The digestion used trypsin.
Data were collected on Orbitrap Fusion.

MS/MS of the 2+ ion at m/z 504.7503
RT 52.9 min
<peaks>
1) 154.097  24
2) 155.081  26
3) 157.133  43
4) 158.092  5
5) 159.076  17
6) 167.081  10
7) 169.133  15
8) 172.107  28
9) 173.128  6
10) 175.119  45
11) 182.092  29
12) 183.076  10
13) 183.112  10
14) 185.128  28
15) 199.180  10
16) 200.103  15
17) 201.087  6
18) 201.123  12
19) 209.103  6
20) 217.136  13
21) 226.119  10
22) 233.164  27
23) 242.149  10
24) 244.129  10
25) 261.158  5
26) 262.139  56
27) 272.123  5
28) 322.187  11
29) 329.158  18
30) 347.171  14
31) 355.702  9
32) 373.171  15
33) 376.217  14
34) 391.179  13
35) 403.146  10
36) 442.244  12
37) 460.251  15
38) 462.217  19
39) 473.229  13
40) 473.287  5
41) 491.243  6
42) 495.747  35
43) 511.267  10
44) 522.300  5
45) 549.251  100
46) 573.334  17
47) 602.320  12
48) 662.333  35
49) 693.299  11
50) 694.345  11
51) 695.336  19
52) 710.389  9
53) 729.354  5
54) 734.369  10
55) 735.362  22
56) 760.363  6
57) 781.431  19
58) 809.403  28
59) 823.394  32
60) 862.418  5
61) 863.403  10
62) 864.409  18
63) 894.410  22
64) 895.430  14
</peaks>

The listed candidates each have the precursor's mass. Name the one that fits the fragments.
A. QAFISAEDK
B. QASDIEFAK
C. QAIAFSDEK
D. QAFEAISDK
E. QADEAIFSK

Pick A, QAFISAEDK.

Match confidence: probable
Peaks accounted for:
int. SA	159.076
a2	172.107
int. IS-CO	173.128
b2-H2O	182.092
b2-NH3	183.076
int. IS-H2O	183.112
b2	200.103
int. AE	201.087
int. IS	201.123
int. FI-CO	233.164
y2-H2O	244.129
int. FI	261.158
y2	262.139
b3-H2O	329.158
b3	347.171
y3-H2O	373.171
y3	391.179
int. SAED	403.146
b4-H2O	442.244
b4	460.251
y4	462.217
parent-H2O 2+	495.747
y5	549.251
y6	662.333
b7-H2O	729.354
y7	809.403
y8-H2O	862.418
y8-NH3	863.403
Probably mixed in: LAGAGFDASAK/2 at m/z 504.26, with b2 185.128, b3 242.149, y4 376.217, y5 491.243, y7 695.336, y9 823.394